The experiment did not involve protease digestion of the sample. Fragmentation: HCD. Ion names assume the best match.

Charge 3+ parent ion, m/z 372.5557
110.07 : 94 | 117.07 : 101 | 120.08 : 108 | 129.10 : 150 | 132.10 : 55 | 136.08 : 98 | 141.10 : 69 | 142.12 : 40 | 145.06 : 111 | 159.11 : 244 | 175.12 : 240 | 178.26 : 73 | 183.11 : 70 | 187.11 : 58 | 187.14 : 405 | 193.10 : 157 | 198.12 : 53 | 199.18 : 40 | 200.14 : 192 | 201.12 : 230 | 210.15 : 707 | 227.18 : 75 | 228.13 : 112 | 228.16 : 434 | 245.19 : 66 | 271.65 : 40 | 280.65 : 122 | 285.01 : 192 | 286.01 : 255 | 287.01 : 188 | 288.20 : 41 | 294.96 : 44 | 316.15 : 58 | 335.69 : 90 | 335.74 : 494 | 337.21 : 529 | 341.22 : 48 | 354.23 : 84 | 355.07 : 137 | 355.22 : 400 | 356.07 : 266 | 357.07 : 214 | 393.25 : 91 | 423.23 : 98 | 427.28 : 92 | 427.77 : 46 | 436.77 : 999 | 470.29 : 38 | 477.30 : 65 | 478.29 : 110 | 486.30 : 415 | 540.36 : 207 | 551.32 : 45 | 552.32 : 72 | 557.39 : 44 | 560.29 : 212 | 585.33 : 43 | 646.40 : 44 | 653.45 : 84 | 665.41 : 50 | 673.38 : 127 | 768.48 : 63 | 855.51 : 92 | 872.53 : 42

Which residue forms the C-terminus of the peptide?
The residue is arginine (R).

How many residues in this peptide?
Length: 10 residues.

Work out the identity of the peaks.
ion	m/z
a2	117.07
b2	145.06
y1	175.12
y2	288.20
int SDI	316.15
y5(2+)	335.74
y6(2+)	393.25
y3-NH3	427.28
y7-H2O(2+)	427.77
y7(2+)	436.77
y8-H2O(2+)	477.30
y8(2+)	486.30
y4-NH3	540.36
y4	557.39
y5-NH3	653.45
y6-NH3	768.48
y7-NH3	855.51
y7	872.53

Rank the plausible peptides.
GSVSDIIRLR (99%)

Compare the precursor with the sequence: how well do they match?
Referenced to the computed m/z of 372.5559, the error is -0.5 ppm.